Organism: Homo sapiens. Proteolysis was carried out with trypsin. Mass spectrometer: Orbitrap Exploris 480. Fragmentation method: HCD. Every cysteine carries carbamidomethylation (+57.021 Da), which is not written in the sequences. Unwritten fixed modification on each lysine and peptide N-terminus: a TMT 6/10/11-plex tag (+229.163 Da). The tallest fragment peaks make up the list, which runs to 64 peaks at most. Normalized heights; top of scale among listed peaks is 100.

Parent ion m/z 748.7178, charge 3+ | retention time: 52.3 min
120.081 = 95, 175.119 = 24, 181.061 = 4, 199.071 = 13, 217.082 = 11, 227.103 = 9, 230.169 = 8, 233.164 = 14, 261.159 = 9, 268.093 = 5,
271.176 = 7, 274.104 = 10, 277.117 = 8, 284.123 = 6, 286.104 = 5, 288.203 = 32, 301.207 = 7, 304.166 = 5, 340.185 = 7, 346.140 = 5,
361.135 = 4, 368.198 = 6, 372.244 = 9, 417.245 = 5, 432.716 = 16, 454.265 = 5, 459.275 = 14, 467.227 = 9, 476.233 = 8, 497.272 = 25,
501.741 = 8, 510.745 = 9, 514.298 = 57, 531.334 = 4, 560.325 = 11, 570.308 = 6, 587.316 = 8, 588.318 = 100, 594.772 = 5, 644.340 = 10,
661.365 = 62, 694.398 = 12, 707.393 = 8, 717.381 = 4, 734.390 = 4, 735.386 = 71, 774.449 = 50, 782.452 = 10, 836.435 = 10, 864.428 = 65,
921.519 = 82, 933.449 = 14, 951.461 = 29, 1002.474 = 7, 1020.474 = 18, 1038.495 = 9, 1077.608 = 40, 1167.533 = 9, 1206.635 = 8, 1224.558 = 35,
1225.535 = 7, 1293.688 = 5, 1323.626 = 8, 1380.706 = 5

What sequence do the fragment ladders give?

The 3+ precursor ion, m/z 748.7178, has neutral mass 2243.132 Da.

y ions: C-terminus first, starting mass water plus a proton (19.018):
y1 175.119: +156.101 = R
y2 288.203: +113.084 = L/I
y3 417.245: +129.042 = E
y4 514.298: +97.053 = P
y5 661.365: +147.067 = F
y6 774.449: +113.084 = L/I
y7 921.519: +147.070 = F
y? 1077.608: +156.089 = a gap (could be R, or G + V, in either order)
y? 1293.688: +216.080 = a gap (could be D + T, or E + S, in either order)
y? 1380.706: +87.018 = S
What remains between the final y ion and the whole peptide (MH+)? 863.43 = unidentified residues

b ions read from the N-terminal end; the starting point is a proton (1.007):
b1 301.207: +300.200 = A with the terminal +229.16
b2 372.244: +71.037 = A
b3 459.275: +87.031 = S
b4 588.318: +129.043 = E
b5 735.386: +147.068 = F
b6 864.428: +129.042 = E
b7 951.461: +87.033 = S
b8 1038.495: +87.034 = S
b9 1167.533: +129.038 = E
b10 1224.558: +57.025 = G
b11 1323.626: +99.068 = V

This spectrum was matched to AASEFESSEGVFLFPELR, which has a computed mass of 2243.131 Da. The masses do not tell L from I, so that choice is not read from the ladders.

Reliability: 99%
Fragment matches: 588.318 -> b4, 120.081 -> Imm-F, 921.519 -> y7, 735.386 -> b5, 864.428 -> b6, 661.365 -> y5, 514.298 -> y4, 774.449 -> y6, 1077.608 -> y9, 1224.558 -> b10, 288.203 -> y2, 951.461 -> b7, 497.272 -> y4-NH3, 175.119 -> y1, 1020.474 -> b8-H2O, 459.275 -> b3, 933.449 -> b7-H2O, 233.164 -> internal FL-CO, 199.071 -> internal SE-H2O, 217.082 -> internal SE, 560.325 -> a4, 644.340 -> y5-NH3, 836.435 -> a6, 274.104 -> internal SEG, 372.244 -> b2, 227.103 -> internal PE, 1167.533 -> b9, 1038.495 -> b8, 261.159 -> internal FL, 707.393 -> a5, 230.169 -> tag ion, 277.117 -> internal EF, 1323.626 -> b11, 271.176 -> y2-NH3, 301.207 -> b1, 340.185 -> internal PEL, 570.308 -> b4-H2O, 1380.706 -> y12, 304.166 -> internal GVF, 417.245 -> y3, 1293.688 -> y11, 717.381 -> b5-H2O, 361.135 -> internal SSEG